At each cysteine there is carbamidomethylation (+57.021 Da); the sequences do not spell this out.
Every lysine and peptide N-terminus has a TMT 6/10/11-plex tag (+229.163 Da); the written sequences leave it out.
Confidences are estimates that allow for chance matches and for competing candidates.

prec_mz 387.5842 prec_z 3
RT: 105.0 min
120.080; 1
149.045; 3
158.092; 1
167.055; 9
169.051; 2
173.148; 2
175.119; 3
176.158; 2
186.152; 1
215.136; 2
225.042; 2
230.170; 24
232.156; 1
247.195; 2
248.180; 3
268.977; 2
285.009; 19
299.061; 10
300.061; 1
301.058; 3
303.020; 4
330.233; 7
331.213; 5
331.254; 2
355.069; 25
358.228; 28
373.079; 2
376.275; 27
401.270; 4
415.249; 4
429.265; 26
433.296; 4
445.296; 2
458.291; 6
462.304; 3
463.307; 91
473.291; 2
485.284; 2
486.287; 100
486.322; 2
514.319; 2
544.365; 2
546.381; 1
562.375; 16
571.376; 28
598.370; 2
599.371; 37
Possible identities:
1) QAGLVSK [very high, 99%]
Modified residues: only the fixed ones | Molecular formula: C46[13C]8H95N11[15N]2O14 | Calculated mass: 1159.7331 Da | Explained intensity: 76% | Bonds covered: 6 of 6 | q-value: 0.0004 | Protein: Enoyl-CoA hydratase, mitochondrial (ECHS1, P30084) | Location: 205-211 | Measured neutral mass: 1159.731 Da
Peak labels: 230.170 = cleaved tag; 232.156 = y2^2; 330.233 = a1; 358.228 = b1; 376.275 = y1; 401.270 = a2; 429.265 = b2; 445.296 = y2-18; 458.291 = a3; 463.307 = y2; 486.287 = b3; 544.365 = y3-18; 562.375 = y3; 571.376 = a4; 599.371 = b4

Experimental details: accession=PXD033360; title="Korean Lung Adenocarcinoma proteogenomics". Species: Homo sapiens. Conditions of this sample: material: lung tissue; clinical group: never-smoker lung adenocarcinoma without EGFR or ALK alteration; extract: tryptic peptides, high-pH reversed-phase fraction, global proteome; fraction: 9. The enzyme used for digestion was trypsin. Peptides were fragmented with HCD and the spectra were recorded on Q Exactive.